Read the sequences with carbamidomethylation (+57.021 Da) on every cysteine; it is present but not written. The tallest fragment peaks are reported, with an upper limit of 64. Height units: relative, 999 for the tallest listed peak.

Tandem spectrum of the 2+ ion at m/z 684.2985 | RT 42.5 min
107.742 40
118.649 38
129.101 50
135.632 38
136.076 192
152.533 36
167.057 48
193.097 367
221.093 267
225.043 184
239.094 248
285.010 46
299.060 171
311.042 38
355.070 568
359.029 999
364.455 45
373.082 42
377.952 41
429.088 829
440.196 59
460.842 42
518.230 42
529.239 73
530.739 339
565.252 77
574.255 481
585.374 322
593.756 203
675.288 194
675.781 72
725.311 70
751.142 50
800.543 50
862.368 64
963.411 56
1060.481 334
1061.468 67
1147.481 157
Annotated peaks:
y5 725.311
y6 +H 862.368
y7 +T 963.411
y8 +P 1060.481
y8^2+ 530.739
y9 +S 1147.481
y9^2+ 574.255
b2 +GY 221.093
b9^2+ 529.239
b10^2+ +E 593.756
y9-H2O^2+ 565.252
a2 193.097
precursor-H2O^2+ 675.288
precursor-NH3^2+ 675.781
imm(Y) 136.076
Top candidate: GYSPTHREEEY (99%)
Modified residues: none | Monoisotopic mass: 1366.5790 Da | Error: +2.5 ppm | Bond coverage: 7 of 10 | Precursor neutral mass: 1366.582 Da | Order taken from the database: G1-Y2, R7-E9

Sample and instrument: The sample comes from Homo sapiens. Sample details: material: colorectal tissue, microdissected cells (FFPE); clinical group: cancer. The fragments were produced by HCD.